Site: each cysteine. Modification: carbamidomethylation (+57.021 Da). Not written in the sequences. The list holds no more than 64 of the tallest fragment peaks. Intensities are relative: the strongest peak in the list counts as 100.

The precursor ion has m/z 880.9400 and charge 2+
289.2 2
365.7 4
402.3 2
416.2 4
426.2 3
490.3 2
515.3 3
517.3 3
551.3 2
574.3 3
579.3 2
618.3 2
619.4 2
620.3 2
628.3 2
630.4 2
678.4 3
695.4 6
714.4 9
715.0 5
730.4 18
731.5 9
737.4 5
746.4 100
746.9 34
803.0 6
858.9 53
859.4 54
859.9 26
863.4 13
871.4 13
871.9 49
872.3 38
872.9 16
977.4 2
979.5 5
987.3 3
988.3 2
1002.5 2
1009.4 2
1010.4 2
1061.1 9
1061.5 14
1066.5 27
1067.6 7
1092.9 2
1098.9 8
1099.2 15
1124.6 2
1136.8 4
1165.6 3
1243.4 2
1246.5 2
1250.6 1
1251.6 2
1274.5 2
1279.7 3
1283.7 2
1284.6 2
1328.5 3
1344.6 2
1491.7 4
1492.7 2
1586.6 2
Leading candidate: VGIPDNVSDSM(+15.99)DLLAAK
Probability correct: 99%
Alternatives: nothing close
Chemical formula: C74H125N19O28S
Calculated mass: 1759.8662 Da
Precursor error: -0.4 ppm
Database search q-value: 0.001
Neutral mass: 1759.865 Da
Stretches of unproven order: V1-G2, P4-D5, D9-M11, A15-K17
Annotation:
289.2 2 y3
365.7 4 n/a
402.3 2 y4
416.2 4 n/a
426.2 3 n/a
490.3 2 y9++
515.3 3 y5
517.3 3 n/a
551.3 2 n/a
574.3 3 n/a
579.3 2 b6-NH3
618.3 2 n/a
619.4 2 n/a
620.3 2 n/a
628.3 2 n/a
630.4 2 y6
678.4 3 b7-NH3
695.4 6 b7
714.4 9 n/a
715.0 5 n/a
730.4 18 n/a
731.5 9 n/a
737.4 5 n/a
746.4 100 y14++
746.9 34 n/a
803.0 6 y15++
858.9 53 n/a
859.4 54 n/a
859.9 26 n/a
863.4 13 n/a
871.4 13 n/a
871.9 49 parent-H2O++
872.3 38 n/a
872.9 16 n/a
977.4 2 n/a
979.5 5 y9
987.3 3 n/a
988.3 2 n/a
1002.5 2 n/a
1009.4 2 n/a
1010.4 2 n/a
1061.1 9 n/a
1061.5 14 n/a
1066.5 27 y10
1067.6 7 y10 M+1
1092.9 2 n/a
1098.9 8 n/a
1099.2 15 n/a
1124.6 2 n/a
1136.8 4 n/a
1165.6 3 y11
1243.4 2 n/a
1246.5 2 b12
1250.6 1 n/a
1251.6 2 n/a
1274.5 2 n/a
1279.7 3 y12
1283.7 2 n/a
1284.6 2 n/a
1328.5 3 n/a
1344.6 2 n/a
1491.7 4 y14
1492.7 2 y14 M+1
1586.6 2 n/a

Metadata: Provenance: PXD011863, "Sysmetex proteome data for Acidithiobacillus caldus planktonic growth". Material from Acidithiobacillus caldus was analysed. Conditions of this sample: material: planktonic cells. The enzyme used for digestion was trypsin. Instrument | LTQ Orbitrap Elite. Expect fragment mass errors of up to 0.5 m/z.